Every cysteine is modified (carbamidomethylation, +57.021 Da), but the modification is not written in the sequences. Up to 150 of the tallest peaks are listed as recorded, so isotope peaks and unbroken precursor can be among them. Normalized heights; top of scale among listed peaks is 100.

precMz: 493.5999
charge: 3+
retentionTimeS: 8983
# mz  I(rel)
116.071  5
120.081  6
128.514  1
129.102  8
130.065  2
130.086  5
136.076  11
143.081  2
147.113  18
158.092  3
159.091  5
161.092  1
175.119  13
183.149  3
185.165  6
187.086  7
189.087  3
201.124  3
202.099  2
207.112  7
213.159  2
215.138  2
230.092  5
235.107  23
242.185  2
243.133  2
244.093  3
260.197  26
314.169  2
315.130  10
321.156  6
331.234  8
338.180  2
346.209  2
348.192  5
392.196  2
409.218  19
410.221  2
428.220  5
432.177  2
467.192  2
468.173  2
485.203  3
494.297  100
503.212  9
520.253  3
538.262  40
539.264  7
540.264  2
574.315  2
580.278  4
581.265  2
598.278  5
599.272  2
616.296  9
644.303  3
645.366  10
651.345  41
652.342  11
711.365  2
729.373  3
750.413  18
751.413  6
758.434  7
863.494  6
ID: STNEALLVIEAYR, probability 99%
Elemental formula: C65H107N17O22
Monoisotopic mass: 1477.7777 Da
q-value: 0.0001
Neutral mass: 1477.778 Da
Stretches of unproven order: S1-T2, N3-E4
Assigned peaks: 136.076 (Imm-Y), 158.092 (y1-17), 161.092 (a2), 175.119 (y1), 185.165 (internal LV-28), 189.087 (b2), 207.112 (internal AY-28), 213.159 (internal LV), 215.138 (internal IE-28), 235.107 (internal AY), 243.133 (internal IE), 244.093 (internal NE), 314.169 (internal EAL), 315.130 (internal NEA), 321.156 (y2-17), 338.180 (y2), 392.196 (y3-17), 409.218 (y3), 410.221 (y3 13C), 432.177 (b4), 485.203 (b5-18), 503.212 (b5), 520.253 (y4-18), 538.262 (y4), 539.264 (y4 13C), 540.264 (y4 13C2), 598.278 (b6-18), 599.272 (b6-17), 616.296 (b6), 651.345 (y5), 711.365 (b7-18), 729.373 (b7), 750.413 (y6), 751.413 (y6 13C), 863.494 (y7)

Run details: Proteins were proteolysed with trypsin. The peptides were measured on Q Exactive.